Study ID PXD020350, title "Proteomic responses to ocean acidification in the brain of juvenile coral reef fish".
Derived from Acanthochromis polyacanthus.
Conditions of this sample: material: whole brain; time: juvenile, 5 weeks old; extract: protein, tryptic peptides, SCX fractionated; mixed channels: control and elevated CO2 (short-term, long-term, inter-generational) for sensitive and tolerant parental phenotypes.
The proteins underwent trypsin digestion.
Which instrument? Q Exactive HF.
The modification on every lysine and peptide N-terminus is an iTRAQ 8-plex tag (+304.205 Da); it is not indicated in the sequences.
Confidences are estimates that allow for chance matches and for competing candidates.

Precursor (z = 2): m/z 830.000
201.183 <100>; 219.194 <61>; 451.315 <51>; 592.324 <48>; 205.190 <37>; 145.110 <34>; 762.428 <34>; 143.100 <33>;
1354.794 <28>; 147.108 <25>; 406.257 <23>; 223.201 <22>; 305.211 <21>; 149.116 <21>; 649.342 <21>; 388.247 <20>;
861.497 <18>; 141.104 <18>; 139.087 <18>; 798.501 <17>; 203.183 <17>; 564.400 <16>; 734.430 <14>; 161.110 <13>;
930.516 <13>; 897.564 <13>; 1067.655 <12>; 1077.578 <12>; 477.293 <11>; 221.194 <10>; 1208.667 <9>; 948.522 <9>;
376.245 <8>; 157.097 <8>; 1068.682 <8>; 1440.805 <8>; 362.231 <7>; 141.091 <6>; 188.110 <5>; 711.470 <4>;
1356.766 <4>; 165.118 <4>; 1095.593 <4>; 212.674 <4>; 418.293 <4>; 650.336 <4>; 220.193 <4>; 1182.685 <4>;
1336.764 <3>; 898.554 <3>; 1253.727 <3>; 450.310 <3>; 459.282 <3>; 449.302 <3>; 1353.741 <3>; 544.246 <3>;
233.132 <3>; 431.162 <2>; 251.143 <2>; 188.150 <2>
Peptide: TADGIVSFLK
Chance of being right: 0.99
PTMs: only the fixed ones
Chemical formula: C62[13C]14H127N17[15N]2O21
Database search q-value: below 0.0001
Protein: Protein disulfide-isomerase (A0A3Q1H9U4)
Taxon: Acanthochromis polyacanthus
Order not shown by the fragments: none
Peak labels: tag ion at 305.21; b1 at 406.26; a2 at 449.30; y1 at 451.32; b2-H2O at 459.28; b2 at 477.29; y2 at 564.40; b3 at 592.32; b4 at 649.34; y3 at 711.47; a5 at 734.43; b5 at 762.43; y4 at 798.50; b6 at 861.50; y5 at 897.56; b7-H2O at 930.52; b7 at 948.52; y7 at 1067.66; b8-H2O at 1077.58; b8 at 1095.59; y8 at 1182.69; b9 at 1208.67; y9 at 1253.73